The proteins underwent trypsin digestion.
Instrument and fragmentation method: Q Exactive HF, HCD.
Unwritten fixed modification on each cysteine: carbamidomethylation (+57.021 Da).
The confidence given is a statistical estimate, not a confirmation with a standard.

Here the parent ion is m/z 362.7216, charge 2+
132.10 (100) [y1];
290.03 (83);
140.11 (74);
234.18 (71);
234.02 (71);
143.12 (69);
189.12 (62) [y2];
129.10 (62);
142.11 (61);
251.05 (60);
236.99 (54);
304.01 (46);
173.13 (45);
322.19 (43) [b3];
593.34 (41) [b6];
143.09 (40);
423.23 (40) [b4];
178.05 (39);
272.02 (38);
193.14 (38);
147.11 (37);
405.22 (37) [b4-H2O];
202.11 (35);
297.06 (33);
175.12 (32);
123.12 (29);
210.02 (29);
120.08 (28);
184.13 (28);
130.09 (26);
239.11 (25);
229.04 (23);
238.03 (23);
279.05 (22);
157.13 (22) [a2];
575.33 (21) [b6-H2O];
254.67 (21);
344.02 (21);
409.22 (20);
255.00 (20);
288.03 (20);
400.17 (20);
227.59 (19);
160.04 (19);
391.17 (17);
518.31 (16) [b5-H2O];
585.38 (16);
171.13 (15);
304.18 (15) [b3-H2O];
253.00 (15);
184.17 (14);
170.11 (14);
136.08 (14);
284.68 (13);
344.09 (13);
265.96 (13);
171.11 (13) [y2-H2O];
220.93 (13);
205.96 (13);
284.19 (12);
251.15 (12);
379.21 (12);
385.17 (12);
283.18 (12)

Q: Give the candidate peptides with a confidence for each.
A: ALHTLGL (0.90)

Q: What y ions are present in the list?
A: y1 and y2.